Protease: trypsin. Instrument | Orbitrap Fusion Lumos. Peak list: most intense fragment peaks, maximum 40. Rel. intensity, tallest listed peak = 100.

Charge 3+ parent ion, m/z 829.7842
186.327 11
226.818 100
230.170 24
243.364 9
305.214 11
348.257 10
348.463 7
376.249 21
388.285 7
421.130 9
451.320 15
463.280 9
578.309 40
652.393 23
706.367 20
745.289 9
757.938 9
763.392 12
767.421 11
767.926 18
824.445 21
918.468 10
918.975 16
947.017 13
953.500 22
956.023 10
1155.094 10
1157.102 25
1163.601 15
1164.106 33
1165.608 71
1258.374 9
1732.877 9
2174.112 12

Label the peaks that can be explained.
- 451.320: y1+
- 652.393: y3+
- 767.421: y4+
- 953.500: y5+
- 376.249: b1+
- 463.280: b2+
- 578.309: b3+
- 706.367: b4+
- 763.392: b5+
- 767.926: b10++
- 918.468: b12++
- 947.017: y12-NH3++
- 348.257: a1+
- 305.214: whole tag
- 918.975: b12++ isotope

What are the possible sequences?
[TMTpro]-ASDQGPNAGK[TMTpro]WDNSK[TMTpro]
Confidence in the match: firm, 99%

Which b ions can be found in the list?
b1, b2, b3, b4, b5, b10 and b12.

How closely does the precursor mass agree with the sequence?
By calculation the m/z is 829.7851, which means an error of -1.1 ppm.

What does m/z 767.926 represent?
That's b10++ at m/z 767.926, in other words the first 10 residues (ASDQGPNAGK), charge 2+.